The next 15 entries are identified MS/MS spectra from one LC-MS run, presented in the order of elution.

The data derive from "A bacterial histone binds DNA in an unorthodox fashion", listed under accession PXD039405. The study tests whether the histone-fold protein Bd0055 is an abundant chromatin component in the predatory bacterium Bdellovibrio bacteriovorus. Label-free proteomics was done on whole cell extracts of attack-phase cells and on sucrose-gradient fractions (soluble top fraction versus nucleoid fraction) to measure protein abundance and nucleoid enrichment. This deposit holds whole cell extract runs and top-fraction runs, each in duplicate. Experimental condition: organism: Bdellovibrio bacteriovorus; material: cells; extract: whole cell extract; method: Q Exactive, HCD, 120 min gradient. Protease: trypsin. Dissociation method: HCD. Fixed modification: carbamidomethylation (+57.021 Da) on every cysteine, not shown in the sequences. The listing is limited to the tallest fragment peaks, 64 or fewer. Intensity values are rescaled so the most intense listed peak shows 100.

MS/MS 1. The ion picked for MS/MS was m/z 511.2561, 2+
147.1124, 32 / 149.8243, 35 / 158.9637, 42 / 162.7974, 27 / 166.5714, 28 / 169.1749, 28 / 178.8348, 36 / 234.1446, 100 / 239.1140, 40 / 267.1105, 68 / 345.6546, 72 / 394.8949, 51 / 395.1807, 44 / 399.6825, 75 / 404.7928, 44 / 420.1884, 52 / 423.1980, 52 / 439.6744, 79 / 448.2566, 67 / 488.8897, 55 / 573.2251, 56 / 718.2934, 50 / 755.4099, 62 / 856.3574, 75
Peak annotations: 147.1124 y1+, 234.1446 y2+, 755.4099 y7+, 267.1105 b2+, 239.1140 a2+, 423.1980 internal DGLH
Candidate sequences: {"HEDGLHVSK": "90%"}
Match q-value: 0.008; Neutral mass: 1020.498 Da; Order taken from the database: H1-E2, D3-V7

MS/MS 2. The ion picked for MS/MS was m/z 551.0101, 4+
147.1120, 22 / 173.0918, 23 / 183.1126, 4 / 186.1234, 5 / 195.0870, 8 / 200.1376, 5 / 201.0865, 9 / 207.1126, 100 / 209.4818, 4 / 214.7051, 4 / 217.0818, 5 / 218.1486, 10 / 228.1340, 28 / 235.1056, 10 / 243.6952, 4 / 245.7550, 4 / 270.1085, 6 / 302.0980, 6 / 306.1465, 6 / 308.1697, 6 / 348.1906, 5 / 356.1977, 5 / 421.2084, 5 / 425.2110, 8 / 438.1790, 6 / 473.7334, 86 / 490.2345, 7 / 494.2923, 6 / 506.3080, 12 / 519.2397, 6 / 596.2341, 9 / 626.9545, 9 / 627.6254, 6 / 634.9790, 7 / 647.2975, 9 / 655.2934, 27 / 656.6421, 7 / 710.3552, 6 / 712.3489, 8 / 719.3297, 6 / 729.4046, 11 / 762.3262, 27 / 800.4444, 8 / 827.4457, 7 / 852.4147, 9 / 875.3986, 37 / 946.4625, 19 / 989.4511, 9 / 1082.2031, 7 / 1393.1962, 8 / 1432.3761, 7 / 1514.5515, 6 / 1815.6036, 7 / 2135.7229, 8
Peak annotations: 147.1120 y1+, 218.1486 y2+, 438.1790 y7++, 655.2934 y11++, 719.3297 y12++, 235.1056 b2+, 306.1465 b3+, 200.1376 y2-H2O+, 875.3986 b8-NH3+, 207.1126 a2+
Candidate sequences: {"SFAESEIKPHVTHM[Oxidation]DEEAK": "90%"}
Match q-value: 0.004; Neutral mass: 2200.011 Da; Order taken from the database: S1-F2, E4-I7, P9-T12, H13-E17

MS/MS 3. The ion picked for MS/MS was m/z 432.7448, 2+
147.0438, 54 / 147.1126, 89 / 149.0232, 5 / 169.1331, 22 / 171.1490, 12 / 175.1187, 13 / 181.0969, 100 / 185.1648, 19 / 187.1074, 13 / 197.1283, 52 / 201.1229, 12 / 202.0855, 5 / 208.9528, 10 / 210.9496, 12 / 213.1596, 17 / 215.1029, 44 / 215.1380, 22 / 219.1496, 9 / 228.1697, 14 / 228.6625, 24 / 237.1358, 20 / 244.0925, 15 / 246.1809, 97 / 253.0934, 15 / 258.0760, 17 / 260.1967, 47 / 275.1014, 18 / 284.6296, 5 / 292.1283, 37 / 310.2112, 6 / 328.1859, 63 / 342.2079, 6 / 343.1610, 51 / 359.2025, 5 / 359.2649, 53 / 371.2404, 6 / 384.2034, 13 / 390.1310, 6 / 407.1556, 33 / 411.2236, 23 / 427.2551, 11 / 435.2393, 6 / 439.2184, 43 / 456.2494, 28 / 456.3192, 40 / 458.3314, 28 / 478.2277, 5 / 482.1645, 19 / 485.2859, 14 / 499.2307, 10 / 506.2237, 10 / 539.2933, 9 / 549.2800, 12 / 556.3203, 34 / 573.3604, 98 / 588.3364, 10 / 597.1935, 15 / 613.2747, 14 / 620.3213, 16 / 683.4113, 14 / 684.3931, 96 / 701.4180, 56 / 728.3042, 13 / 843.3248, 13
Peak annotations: 147.1126 y1+, 246.1809 y2+, 359.2649 y3+, 458.3314 y4+, 573.3604 y5+, 701.4180 y6+, 292.1283 b2+, 407.1556 b3+, 506.2237 b4+, 228.1697 y2-H2O+, 683.4113 y6-H2O+, 684.3931 y6-NH3+, 342.2079 y6-H2O++, 275.1014 b2-NH3+, 390.1310 b3-NH3+, 478.2277 a4+, 328.1859 internal DVI, 343.1610 internal QDV, 427.2551 internal DVIV
Candidate sequences: {"YQDVIVK": "99%"}
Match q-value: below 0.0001; Neutral mass: 863.475 Da; Order taken from the database: none

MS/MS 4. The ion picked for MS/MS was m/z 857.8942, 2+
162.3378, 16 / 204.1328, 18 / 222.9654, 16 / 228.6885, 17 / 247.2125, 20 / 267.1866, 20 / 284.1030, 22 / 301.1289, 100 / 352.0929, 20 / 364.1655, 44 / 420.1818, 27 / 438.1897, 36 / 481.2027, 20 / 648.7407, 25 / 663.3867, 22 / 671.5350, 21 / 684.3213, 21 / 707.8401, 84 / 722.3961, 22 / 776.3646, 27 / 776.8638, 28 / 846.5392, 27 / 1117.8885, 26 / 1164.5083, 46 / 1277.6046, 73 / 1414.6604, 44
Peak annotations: 204.1328 y2+, 364.1655 y3+, 1164.5083 y11+, 1277.6046 y12+, 1414.6604 y13+, 707.8401 y13++, 776.3646 y14++, 301.1289 b2+, 438.1897 b3+, 420.1818 b3-H2O+, 481.2027 internal HLDD, 776.8638 y14++ isotope
Candidate sequences: {"YHHLDDASIVEACGK": "90%"}
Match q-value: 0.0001; Neutral mass: 1713.774 Da; Order taken from the database: D5-A12, G14-K15

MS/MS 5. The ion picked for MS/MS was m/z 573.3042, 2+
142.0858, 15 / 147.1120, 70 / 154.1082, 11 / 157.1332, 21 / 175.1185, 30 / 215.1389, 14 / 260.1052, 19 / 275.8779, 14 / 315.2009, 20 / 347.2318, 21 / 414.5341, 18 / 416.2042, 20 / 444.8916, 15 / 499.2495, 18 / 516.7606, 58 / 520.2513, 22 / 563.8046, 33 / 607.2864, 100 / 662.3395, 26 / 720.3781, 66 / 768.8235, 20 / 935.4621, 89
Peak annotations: 147.1120 y1+, 520.2513 y5+, 607.2864 y6+, 720.3781 y7+, 935.4621 y9+, 516.7606 y10++, 416.2042 y8-NH3++, 260.1052 internal MQ
Candidate sequences: {"LPSQISGGMQK": "99%"}
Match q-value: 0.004; Neutral mass: 1144.594 Da; Order taken from the database: S3-Q4, G7-Q10

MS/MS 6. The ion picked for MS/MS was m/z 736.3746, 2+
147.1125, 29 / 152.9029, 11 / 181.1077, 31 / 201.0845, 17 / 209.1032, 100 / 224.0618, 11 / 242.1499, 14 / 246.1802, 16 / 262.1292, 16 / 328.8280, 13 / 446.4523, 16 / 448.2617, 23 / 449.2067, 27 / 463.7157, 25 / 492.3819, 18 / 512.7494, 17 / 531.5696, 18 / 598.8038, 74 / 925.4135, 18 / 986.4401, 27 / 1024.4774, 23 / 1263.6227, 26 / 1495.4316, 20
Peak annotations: 147.1125 y1+, 246.1802 y2+, 448.2617 y4+, 1263.6227 y12+, 209.1032 b2+, 925.4135 b9+, 1024.4774 b10+, 512.7494 b10++, 262.1292 b3-H2O+, 181.1077 a2+, 201.0845 internal AE
Candidate sequences: {"HAAAM[Oxidation]AENIVMAVK": "90%"}
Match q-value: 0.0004; Neutral mass: 1470.735 Da; Order taken from the database: H1-A2, A3-I9, M11-A12

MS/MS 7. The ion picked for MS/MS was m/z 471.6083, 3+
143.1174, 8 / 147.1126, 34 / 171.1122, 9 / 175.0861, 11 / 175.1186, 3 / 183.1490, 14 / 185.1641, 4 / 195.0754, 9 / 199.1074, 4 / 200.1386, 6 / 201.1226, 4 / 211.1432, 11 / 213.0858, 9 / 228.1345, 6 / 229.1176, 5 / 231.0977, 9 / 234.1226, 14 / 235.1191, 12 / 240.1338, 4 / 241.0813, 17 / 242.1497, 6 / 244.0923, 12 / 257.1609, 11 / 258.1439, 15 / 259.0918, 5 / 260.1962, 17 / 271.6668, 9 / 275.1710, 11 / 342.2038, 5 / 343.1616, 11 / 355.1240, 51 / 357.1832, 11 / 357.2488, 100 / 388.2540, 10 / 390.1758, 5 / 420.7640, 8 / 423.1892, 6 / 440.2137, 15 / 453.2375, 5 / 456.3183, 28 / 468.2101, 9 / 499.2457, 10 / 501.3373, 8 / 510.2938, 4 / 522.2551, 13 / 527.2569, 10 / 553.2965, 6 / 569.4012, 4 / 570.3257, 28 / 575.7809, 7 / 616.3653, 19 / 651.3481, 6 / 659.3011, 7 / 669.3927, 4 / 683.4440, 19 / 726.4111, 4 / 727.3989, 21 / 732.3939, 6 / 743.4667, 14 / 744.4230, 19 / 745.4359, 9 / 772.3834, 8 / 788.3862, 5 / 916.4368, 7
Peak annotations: 147.1126 y1+, 275.1710 y2+, 388.2540 y3+, 501.3373 y4+, 616.3653 y5+, 744.4230 y6+, 570.3257 b5+, 669.3927 b6+, 257.1609 y2-H2O+, 258.1439 y2-NH3+, 726.4111 y6-H2O+, 727.3989 y6-NH3+, 211.1432 b2-NH3+, 553.2965 b5-NH3+, 342.2038 internal DLI, 343.1616 internal QDV
Candidate sequences: {"VKQDVVQDLIQK": "99%"}
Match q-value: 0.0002; Neutral mass: 1411.803 Da; Order taken from the database: V1-V5

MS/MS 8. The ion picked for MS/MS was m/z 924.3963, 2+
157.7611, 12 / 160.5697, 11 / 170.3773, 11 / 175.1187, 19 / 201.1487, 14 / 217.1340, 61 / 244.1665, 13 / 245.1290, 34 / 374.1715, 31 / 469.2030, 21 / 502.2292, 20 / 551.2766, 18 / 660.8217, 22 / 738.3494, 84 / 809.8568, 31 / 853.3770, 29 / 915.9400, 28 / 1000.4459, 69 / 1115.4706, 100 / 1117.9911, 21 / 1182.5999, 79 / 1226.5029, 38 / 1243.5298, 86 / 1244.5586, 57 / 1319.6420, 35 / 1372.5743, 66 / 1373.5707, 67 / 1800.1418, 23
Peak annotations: 175.1187 y1+, 738.3494 y6+, 853.3770 y7+, 1000.4459 y8+, 1115.4706 y9+, 1243.5298 y10+, 1372.5743 y11+, 1226.5029 y10-NH3+, 217.1340 internal PF-CO, 245.1290 internal PF, 374.1715 internal PFE, 502.2292 internal PFEQ, 1373.5707 y11+ isotope
Candidate sequences: {"GSSPFEQDFDSQNYAR": "90%"}
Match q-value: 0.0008; Neutral mass: 1846.778 Da; Order taken from the database: G1-F5, S11-A15

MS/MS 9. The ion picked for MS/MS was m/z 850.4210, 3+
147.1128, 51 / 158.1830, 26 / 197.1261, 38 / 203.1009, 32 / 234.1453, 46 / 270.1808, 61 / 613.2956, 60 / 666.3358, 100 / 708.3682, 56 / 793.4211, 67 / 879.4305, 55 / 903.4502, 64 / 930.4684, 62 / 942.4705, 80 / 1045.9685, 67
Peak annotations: 147.1128 y1+, 234.1453 y2+, 793.4211 y7+, 930.4684 y8+, 942.4705 y17++, 270.1808 b3+, 666.3358 b6+, 903.4502 b9-H2O+
Candidate sequences: {"VGLVCHPASVDENLQHSMDLLSK": "90%"}
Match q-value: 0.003; Neutral mass: 2548.241 Da; Order taken from the database: V1-L3, V4-H6, P7-Q15, S17-L21

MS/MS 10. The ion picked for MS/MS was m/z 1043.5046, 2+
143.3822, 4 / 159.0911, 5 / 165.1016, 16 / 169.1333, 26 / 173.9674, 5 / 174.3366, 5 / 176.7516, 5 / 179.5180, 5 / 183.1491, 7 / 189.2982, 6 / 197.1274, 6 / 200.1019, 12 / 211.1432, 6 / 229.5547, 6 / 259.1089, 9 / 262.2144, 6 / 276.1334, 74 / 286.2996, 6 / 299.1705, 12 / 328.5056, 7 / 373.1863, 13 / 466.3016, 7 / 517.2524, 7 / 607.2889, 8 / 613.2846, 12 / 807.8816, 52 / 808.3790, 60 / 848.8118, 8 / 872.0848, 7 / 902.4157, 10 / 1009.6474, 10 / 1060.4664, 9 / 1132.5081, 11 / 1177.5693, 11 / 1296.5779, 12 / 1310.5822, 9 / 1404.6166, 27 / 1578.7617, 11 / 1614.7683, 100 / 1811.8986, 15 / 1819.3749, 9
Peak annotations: 902.4157 y8+, 1132.5081 y10+, 1404.6166 y13+, 1614.7683 y15+, 807.8816 y15++, 276.1334 b2+, 373.1863 b3+, 259.1089 b2-NH3+, 1578.7617 b14-NH3+, 169.1333 internal PV-CO, 183.1491 internal PL-CO, 197.1274 internal PV, 211.1432 internal PL, 808.3790 y15++ isotope
Candidate sequences: {"FQPVPLSGQETFYTADSAK": "90%"}
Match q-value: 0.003; Neutral mass: 2084.995 Da; Order taken from the database: F1-Q2, P5-L6, S7-Q9, E10-T11, F12-K19

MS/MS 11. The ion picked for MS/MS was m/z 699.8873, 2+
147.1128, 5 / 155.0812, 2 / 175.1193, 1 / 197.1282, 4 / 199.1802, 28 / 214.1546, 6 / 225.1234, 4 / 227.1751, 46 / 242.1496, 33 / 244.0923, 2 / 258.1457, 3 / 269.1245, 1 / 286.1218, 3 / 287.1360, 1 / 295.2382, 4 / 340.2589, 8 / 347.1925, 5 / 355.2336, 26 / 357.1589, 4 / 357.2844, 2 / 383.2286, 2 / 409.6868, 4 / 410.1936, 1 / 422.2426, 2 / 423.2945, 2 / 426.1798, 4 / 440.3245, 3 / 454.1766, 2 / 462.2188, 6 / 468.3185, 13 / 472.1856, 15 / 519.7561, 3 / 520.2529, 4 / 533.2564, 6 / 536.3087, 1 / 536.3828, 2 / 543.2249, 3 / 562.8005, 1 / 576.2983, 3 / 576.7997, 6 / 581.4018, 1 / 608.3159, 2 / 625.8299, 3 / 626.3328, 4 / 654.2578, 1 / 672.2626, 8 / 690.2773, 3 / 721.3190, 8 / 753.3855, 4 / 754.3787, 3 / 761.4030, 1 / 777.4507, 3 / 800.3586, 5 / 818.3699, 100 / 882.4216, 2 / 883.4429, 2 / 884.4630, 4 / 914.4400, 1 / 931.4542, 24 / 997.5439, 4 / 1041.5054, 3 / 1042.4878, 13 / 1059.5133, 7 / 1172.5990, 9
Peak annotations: 147.1128 y1+, 347.1925 y3+, 462.2188 y4+, 533.2564 y5+, 721.3190 y7+, 818.3699 y8+, 409.6868 y8++, 931.4542 y9+, 1059.5133 y10+, 1172.5990 y11+, 227.1751 b2+, 340.2589 b3+, 468.3185 b4+, 581.4018 b5+, 258.1457 y2-H2O+, 800.3586 y8-H2O+, 1041.5054 y10-H2O+, 1042.4878 y10-NH3+, 199.1802 a2+, 440.3245 a4+, 155.0812 internal PG, 214.1546 internal IQ-CO, 242.1496 internal IQ, 286.1218 internal PGM, 355.2336 internal LIQ, 357.1589 internal PGMA, 472.1856 internal PGMAD, 543.2249 internal PGMADA
Candidate sequences: {"ILIQLPGMADAEK": "99%"}
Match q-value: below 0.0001; Neutral mass: 1397.760 Da; Order taken from the database: G7-M8, A11-E12

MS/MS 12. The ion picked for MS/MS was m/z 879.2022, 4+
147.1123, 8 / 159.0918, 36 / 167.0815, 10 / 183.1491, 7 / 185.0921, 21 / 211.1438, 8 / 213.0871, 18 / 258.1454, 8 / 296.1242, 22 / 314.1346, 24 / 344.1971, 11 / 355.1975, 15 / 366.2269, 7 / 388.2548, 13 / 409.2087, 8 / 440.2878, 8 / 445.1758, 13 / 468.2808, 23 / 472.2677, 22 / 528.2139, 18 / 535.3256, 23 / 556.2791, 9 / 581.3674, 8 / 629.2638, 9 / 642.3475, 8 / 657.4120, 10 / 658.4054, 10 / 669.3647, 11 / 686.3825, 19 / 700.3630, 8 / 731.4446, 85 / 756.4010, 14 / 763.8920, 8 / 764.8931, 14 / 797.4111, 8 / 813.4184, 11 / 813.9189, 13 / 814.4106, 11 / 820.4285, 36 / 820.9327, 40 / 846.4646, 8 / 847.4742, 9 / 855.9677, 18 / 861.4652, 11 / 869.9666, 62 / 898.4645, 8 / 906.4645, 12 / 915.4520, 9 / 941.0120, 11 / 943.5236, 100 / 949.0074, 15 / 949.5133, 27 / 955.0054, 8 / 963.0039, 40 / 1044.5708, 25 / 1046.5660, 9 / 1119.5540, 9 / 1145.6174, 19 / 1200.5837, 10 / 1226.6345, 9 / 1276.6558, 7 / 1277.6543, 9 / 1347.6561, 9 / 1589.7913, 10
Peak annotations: 147.1123 y1+, 388.2548 y3+, 535.3256 y4+, 731.4446 y6+, 366.2269 y6++, 846.4646 y7+, 943.5236 y8+, 472.2677 y8++, 1044.5708 y9+, 1145.6174 y10+, 1276.6558 y11+, 1589.7913 y14+, 211.1438 b2+, 468.2808 b5+, 581.3674 b6+, 756.4010 b15++, 820.4285 b16++, 869.9666 b17++, 963.0039 b18++, 642.3475 b18+++, 1119.5540 b21++, 258.1454 y2-NH3+, 861.4652 b17-NH3++, 183.1491 a2+, 440.2878 a5+, 167.0815 internal PS-H2O, 185.0921 internal PS, 213.0871 internal PD, 296.1242 internal PSE-H2O, 314.1346 internal PSE, 344.1971 internal PVF, 355.1975 internal PTGV, 409.2087 internal PDPV, 445.1758 internal PSEM, 556.2791 internal PDPVF, 669.3647 internal PDPVFL, 159.0918 W immonium, 820.9327 b16++ isotope, 1277.6543 y11+ isotope
Candidate sequences: {"IPTGVIGTVNHHLGDQVWPSEMTTPDPVFLQK": "99%"}
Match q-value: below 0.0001; Neutral mass: 3512.780 Da; Order taken from the database: I1-P2, T3-V5, G7-D15, P19-E21, P27-V28, L30-Q31

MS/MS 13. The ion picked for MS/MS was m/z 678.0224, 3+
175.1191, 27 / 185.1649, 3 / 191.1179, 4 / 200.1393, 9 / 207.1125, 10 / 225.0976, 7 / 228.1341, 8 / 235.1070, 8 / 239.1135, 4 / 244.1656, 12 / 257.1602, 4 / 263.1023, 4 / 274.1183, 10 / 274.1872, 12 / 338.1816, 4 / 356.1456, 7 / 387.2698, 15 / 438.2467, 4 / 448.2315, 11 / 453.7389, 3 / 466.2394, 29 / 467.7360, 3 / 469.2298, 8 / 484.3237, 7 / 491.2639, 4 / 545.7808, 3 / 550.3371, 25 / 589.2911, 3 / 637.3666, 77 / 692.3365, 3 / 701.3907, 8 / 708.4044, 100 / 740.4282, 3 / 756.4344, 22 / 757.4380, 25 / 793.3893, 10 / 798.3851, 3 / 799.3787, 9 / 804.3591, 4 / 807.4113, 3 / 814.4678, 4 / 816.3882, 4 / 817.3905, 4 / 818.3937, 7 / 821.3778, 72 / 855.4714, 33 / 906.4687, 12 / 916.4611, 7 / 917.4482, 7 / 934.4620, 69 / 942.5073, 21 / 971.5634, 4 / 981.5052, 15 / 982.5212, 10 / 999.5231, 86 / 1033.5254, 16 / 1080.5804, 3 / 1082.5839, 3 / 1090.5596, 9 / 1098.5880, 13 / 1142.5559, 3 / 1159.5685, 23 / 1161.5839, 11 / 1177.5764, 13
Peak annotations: 175.1191 y1+, 274.1872 y2+, 387.2698 y3+, 550.3371 y4+, 637.3666 y5+, 708.4044 y6+, 855.4714 y7+, 942.5073 y8+, 999.5231 y9+, 1098.5880 y10+, 228.1341 b2+, 466.2394 b4+, 692.3365 b6+, 821.3778 b7+, 934.4620 b8+, 467.7360 b8++, 1033.5254 b9+, 1090.5596 b10+, 545.7808 b10++, 1177.5764 b11+, 589.2911 b11++, 257.1602 y2-NH3+, 981.5052 y9-H2O+, 491.2639 y9-H2O++, 1080.5804 y10-H2O+, 448.2315 b4-H2O+, 804.3591 b7-NH3+, 916.4611 b8-H2O+, 917.4482 b8-NH3+, 1159.5685 b11-H2O+, 200.1393 a2+, 438.2467 a4+, 906.4687 a8+, 207.1125 internal SF-CO, 235.1070 internal SF, 239.1135 internal TH, 356.1456 internal PEE, 469.2298 internal PEEI
Candidate sequences: {"NLTHPEEIVGSFASYLVR": "99%"}
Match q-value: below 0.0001; Neutral mass: 2031.045 Da; Order taken from the database: N1-L2, T3-H4, P5-E6

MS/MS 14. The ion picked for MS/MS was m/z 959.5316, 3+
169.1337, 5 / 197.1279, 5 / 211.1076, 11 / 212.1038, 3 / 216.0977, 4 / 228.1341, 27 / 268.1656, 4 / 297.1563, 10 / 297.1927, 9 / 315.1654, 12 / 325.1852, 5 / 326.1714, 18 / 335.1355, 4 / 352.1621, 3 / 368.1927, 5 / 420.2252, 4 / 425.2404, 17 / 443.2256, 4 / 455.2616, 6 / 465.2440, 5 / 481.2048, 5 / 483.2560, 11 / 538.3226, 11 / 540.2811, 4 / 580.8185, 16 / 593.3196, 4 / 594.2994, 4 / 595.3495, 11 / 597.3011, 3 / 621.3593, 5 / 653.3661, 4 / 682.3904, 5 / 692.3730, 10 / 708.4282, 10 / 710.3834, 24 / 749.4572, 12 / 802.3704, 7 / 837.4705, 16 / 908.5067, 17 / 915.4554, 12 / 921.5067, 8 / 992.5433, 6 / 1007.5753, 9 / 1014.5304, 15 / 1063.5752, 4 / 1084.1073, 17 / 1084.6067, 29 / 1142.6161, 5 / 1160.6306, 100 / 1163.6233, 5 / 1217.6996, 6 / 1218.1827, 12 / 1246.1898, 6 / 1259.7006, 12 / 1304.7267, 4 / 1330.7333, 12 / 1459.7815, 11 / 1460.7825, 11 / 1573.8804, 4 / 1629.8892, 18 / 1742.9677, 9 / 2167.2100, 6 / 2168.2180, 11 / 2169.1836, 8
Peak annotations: 621.3593 y5+, 749.4572 y6+, 921.5067 y8+, 992.5433 y9+, 1063.5752 y10+, 1160.6306 y11+, 580.8185 y11++, 1259.7006 y12+, 1330.7333 y13+, 1459.7815 y14+, 1629.8892 y16+, 1742.9677 y17+, 2167.2100 y21+, 1084.1073 y21++, 1217.6996 y24++, 1246.1898 y25++, 228.1341 b2+, 315.1654 b3+, 443.2256 b5+, 540.2811 b6+, 597.3011 b7+, 710.3834 b8+, 1304.7267 b14+, 1142.6161 y11-H2O+, 211.1076 b2-NH3+, 297.1563 b3-H2O+, 368.1927 b4-H2O+, 692.3730 b8-H2O+, 682.3904 a8+, 169.1337 internal PV-CO, 197.1279 internal PV, 212.1038 internal GPG, 216.0977 internal QS, 268.1656 internal PGI, 325.1852 internal GPGI, 326.1714 internal PVE, 425.2404 internal PVEV, 538.3226 internal PVEVL, 595.3495 internal PVEVLG, 1084.6067 y21++ isotope, 1460.7825 y14+ isotope, 2168.2180 y21+ isotope
Candidate sequences: {"VQSAGPGIPVEVLGLEAVPAAGDKFDIVK": "99%"}
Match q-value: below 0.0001; Neutral mass: 2875.573 Da; Order taken from the database: V1-Q2, P9-V12, G22-D23, F25-K29

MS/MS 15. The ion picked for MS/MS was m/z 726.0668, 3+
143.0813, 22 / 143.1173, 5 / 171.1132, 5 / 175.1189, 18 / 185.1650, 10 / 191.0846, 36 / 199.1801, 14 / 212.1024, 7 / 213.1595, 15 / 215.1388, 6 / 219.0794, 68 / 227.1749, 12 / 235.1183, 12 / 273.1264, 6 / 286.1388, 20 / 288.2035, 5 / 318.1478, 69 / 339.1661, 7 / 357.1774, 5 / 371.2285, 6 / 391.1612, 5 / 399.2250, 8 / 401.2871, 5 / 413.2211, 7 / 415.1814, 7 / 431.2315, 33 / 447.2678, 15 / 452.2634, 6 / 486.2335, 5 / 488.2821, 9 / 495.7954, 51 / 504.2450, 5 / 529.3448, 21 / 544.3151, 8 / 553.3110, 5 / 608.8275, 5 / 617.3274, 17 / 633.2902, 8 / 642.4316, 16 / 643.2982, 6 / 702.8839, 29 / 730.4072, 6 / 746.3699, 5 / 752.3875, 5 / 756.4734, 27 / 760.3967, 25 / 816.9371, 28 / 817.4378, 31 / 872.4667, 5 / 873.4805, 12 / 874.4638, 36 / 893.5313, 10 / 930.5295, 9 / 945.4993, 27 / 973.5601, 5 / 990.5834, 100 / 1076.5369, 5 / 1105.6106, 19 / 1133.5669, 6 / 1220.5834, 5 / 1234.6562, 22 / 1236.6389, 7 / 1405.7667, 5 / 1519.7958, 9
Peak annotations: 175.1189 y1+, 288.2035 y2+, 401.2871 y3+, 529.3448 y5+, 642.4316 y6+, 756.4734 y7+, 893.5313 y8+, 447.2678 y8++, 990.5834 y9+, 495.7954 y9++, 1105.6106 y10+, 553.3110 y10++, 1234.6562 y11+, 702.8839 y13++, 1519.7958 y14+, 760.3967 y14++, 816.9371 y15++, 873.4805 y16++, 219.0794 b2+, 318.1478 b3+, 431.2315 b4+, 544.3151 b5+, 973.5601 y9-NH3+, 608.8275 y11-H2O++, 413.2211 b4-H2O+, 191.0846 a2+, 143.1173 internal GI-CO, 171.1132 internal GI, 185.1650 internal VL-CO, 199.1801 internal LI-CO, 213.1595 internal VL, 227.1749 internal LI, 235.1183 internal PH, 286.1388 internal LDG, 399.2250 internal ILDG, 415.1814 internal DGIE, 817.4378 y15++ isotope
Candidate sequences: {"SMVLILDGIEDPHNLGAILR": "99%"}
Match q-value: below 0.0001; Neutral mass: 2175.179 Da; Order taken from the database: S1-M2, G8-I9, G16-A17